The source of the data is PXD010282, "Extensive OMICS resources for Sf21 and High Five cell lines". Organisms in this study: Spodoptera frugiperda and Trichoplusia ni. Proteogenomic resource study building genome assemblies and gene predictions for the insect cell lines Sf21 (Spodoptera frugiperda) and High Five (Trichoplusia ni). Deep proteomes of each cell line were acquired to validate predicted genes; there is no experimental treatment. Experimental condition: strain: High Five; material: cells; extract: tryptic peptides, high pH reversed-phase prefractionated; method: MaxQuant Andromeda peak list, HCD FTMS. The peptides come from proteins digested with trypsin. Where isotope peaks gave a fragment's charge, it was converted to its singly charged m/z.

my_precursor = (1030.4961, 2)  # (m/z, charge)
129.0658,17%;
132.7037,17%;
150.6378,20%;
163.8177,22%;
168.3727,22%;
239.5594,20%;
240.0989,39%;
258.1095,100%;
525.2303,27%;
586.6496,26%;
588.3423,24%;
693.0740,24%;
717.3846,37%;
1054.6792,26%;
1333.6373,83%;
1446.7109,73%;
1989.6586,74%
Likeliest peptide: EQVDAALGAEEMVEQLAEK
ID confidence: very likely
Mods: none; Chemical formula: C86H142N22O34S; Theoretical neutral mass: 2058.9780 Da; Precursor error: -0.1 ppm; Share of listed intensity explained: 61%; Backbone bonds with an ion: 5 of 18; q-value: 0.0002
Peak labels: y5+ at 588.34 | y6+ at 717.38 | y12+ at 1333.64 | y13+ at 1446.71 | b2+ at 258.11 | b2-H2O+ at 240.10 | b5-H2O+ at 525.23 | internal-GA at 129.07